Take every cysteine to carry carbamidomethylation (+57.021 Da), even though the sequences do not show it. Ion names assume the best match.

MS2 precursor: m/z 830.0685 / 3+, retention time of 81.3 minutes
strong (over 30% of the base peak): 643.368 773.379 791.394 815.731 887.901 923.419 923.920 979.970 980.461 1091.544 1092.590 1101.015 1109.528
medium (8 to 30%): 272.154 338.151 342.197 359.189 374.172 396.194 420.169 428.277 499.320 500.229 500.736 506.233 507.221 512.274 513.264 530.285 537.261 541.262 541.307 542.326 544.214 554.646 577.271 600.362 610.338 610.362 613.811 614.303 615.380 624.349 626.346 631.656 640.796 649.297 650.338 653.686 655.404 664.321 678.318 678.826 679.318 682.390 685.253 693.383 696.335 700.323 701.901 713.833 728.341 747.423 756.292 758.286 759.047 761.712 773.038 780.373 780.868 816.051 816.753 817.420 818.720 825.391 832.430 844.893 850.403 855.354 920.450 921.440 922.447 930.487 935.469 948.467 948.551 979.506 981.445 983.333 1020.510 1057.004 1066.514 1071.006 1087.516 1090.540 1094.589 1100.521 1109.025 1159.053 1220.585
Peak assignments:
506.233  y4
577.271  y5
678.318  y6
791.394  y7
920.450  y8
1090.540  y10
678.826  y12(2+)
887.901  y16(2+)
923.419  y17(2+)
979.970  y18(2+)
1109.025  y20(2+)
272.154  b3
359.189  b4
530.285  b5
643.368  b6
930.487  b9
773.379  y7-H2O
537.261  y10-NH3(2+)
1057.004  y19-NH3(2+)
1100.521  y20-NH3(2+)
512.274  b5-H2O
513.264  b5-NH3
626.346  b6-NH3
615.380  a6
342.197  int VEL
923.920  y17(2+) isotope
1091.544  y10 isotope
1109.528  y20(2+) isotope
Sequences that fit: {"TAVSK[+43.0058]IASEMAHEAVELTAAEMR": "90%"}
Formula: C103H174N30O37S2; Calculated monoisotopic mass: 2487.2098 Da; Error: -10.5 ppm; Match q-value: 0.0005; Measured neutral mass: 2487.184 Da; Stretches of unproven order: T1-V3, S8-E9, M10-A11, H12-E13, A14-V15, A20-R23

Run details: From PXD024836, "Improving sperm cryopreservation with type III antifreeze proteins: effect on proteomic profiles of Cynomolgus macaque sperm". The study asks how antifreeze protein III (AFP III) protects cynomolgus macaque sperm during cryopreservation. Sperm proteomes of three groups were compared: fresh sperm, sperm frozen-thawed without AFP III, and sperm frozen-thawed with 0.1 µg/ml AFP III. Cleaved with trypsin. Spectrometer: timsTOF Pro.